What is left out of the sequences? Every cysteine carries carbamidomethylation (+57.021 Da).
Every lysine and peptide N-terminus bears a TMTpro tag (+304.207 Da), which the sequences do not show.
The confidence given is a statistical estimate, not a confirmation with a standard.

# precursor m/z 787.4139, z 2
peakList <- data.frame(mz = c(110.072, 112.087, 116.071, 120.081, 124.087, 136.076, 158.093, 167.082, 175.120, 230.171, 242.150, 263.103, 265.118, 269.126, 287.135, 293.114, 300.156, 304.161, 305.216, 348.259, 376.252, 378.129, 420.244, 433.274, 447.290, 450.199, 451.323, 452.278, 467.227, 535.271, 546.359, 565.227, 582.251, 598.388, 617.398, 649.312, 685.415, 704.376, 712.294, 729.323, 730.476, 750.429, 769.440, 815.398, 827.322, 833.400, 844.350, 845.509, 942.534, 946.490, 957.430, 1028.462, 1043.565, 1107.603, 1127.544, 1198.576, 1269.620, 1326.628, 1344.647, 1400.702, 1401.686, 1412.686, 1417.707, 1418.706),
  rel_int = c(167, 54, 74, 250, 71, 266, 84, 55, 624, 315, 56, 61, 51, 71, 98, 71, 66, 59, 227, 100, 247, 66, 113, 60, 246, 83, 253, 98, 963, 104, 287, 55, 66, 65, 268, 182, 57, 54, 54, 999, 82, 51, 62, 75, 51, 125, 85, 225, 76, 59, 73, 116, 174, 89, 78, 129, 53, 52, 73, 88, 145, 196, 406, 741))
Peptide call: AAVALDFDYER
How sure: 99%
Monoisotopic mass: 1572.8109 Da | Mass error: +1.5 ppm | From protein: Sortilin-related receptor (Sorl1, O88307) | Position in protein: 789-799 | Species: Mus musculus | Neutral mass: 1572.813 Da
Assignments: immonium R-NH3 at 112.087, immonium F at 120.081, immonium Y at 136.076, y1-NH3 at 158.093, y1 at 175.120, internal AVA at 242.150, internal DF at 263.103, internal YE-CO at 265.118, y2-NH3 at 287.135, internal YE at 293.114, internal ALD at 300.156, y2 at 304.161, whole tag at 305.216, a1 at 348.259, b1 at 376.252, internal DFD at 378.129, b2 at 447.290, y3-NH3 at 450.199, y3 at 467.227, b3 at 546.359, y4-NH3 at 565.227, y4 at 582.251, b4 at 617.398, y5-NH3 at 712.294, y5 at 729.323, b5 at 730.476, y6-NH3 at 827.322, y6 at 844.350, b6 at 845.509, y7 at 957.430, y8 at 1028.462, b8 at 1107.603, y9 at 1127.544, y10 at 1198.576

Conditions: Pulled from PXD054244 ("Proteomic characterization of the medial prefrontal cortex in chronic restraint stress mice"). This sample is of Mus musculus origin. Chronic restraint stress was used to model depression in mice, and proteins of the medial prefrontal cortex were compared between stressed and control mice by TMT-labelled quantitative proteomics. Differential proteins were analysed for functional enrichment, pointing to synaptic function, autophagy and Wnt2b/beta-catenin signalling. Conditions of this sample: material: medial prefrontal cortex. Proteins were subjected to digestion with trypsin. Measured on Orbitrap Fusion Lumos.